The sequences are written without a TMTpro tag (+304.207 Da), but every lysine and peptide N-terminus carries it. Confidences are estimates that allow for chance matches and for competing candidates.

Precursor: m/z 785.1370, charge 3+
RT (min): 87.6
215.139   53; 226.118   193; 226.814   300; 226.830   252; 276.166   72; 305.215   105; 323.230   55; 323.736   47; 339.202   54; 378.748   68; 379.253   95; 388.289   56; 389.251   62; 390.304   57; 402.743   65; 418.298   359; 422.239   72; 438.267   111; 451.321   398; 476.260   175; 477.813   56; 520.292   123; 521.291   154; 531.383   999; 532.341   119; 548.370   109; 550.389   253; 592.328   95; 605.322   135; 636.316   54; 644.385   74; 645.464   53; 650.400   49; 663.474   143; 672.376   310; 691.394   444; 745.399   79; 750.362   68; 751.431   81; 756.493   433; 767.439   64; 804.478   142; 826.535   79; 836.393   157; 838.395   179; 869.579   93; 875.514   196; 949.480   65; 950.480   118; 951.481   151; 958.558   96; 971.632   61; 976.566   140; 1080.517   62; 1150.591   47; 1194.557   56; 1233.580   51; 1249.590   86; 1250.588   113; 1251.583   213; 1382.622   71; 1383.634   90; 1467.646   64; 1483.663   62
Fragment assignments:
b4	691.394
y1	451.321
y2	550.389
b6	875.514
b2	521.291
y3	663.474
b5	804.478
b7	976.566
tag ion	305.215
b7-H2O	958.558
b3	592.328
y4	826.535
y3-H2O	645.464
Call: TDAVIATPLLNNYLVK
How sure: very high, 99%
Other candidates: none found
Formula: C96[13C]14H183N21[15N]4O30; Calculated monoisotopic mass: 2352.3914 Da; Error: -0.9 ppm; Explained intensity: 26%; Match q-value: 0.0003; Source protein: Polar amino acid transport system substrate-binding protein (Bd3573, Q6MHH1); Protein's organism: Bdellovibrio bacteriovorus; Measured neutral mass: 2352.389 Da; Order taken from the database: T1-D2, P8-N12
Likely co-fragmented peptide: LLPQITMGNELSNDMLTR (3+, m/z 784.08): y2 276.166, y3 389.251, y4 520.292, b2 531.383, b4 756.493, y7 836.393, b5 869.579, y8 949.480, y11 1249.590

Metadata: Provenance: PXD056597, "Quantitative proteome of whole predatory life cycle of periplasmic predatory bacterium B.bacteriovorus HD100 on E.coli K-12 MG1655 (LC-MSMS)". The sample was obtained from Bdellovibrio bacteriovorus HD100. Recorded for this sample: strain: HD100 and K-12 MG1655; material: cell pellet; genotype: wild type; medium: Ca/HEPES buffer. Proteins were digested with trypsin. MS used: Orbitrap Fusion Lumos.